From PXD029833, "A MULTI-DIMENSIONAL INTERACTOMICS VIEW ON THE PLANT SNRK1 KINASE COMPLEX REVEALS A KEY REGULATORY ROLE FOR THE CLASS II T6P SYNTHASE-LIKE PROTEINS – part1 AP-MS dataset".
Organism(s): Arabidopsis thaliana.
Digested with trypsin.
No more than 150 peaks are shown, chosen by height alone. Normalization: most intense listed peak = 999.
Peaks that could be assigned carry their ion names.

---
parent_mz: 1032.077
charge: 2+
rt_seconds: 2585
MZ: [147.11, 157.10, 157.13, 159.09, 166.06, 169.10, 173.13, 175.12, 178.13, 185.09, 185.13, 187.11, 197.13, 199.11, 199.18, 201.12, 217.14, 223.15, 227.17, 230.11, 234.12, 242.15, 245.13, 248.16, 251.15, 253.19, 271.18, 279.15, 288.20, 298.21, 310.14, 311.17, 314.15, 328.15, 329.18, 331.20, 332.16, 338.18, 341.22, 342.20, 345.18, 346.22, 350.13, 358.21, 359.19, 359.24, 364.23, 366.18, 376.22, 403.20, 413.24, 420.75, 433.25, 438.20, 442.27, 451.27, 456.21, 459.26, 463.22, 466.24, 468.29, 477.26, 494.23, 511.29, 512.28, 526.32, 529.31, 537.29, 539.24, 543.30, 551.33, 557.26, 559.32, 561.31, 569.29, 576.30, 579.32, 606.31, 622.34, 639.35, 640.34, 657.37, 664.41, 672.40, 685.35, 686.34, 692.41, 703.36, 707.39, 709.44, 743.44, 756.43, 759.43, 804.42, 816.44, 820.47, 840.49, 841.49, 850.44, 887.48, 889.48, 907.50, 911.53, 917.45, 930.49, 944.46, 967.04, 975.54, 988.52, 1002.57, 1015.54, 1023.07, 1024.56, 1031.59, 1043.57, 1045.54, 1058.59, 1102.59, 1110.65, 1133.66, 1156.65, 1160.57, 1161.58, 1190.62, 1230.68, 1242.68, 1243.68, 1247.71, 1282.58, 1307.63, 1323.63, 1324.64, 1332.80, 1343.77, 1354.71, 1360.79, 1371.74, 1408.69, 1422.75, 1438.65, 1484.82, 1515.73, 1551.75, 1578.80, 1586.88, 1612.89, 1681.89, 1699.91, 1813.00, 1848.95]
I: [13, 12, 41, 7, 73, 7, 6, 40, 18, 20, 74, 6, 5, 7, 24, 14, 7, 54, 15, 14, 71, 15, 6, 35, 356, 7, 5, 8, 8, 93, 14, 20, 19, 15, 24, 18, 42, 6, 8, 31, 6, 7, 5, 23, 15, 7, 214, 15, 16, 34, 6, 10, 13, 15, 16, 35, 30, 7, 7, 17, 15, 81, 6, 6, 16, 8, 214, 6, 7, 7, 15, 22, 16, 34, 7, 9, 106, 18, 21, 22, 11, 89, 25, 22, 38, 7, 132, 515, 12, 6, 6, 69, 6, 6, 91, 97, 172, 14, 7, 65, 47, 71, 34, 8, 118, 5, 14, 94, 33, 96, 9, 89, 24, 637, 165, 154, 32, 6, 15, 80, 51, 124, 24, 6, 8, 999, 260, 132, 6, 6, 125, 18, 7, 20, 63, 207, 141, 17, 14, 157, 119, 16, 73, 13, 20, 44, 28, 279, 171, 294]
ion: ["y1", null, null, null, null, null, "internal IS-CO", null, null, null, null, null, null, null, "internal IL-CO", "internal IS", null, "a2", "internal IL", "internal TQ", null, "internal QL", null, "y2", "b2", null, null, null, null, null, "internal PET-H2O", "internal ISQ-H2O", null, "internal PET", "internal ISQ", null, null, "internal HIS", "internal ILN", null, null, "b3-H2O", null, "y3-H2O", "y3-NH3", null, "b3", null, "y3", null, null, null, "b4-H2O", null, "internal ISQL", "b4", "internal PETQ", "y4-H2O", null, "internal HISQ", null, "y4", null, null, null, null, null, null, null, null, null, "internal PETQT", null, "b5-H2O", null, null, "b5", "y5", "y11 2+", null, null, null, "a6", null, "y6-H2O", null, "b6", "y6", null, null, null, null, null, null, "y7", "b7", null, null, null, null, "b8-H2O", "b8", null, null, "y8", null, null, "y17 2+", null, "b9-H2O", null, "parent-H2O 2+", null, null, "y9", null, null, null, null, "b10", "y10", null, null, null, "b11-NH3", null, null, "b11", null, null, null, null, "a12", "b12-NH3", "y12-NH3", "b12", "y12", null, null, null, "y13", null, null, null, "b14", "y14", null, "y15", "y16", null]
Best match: IHISQLQSILNLPETQTK
Chance of being right: 99%
Competing matches: none close
PTMs: none; Explained intensity: 47%; Protein: Alpha,alpha-trehalose-phosphate synthase [UDP-forming] 5 (TPS5, O23617); Taxon: Arabidopsis thaliana; Neutral mass: 2062.139 Da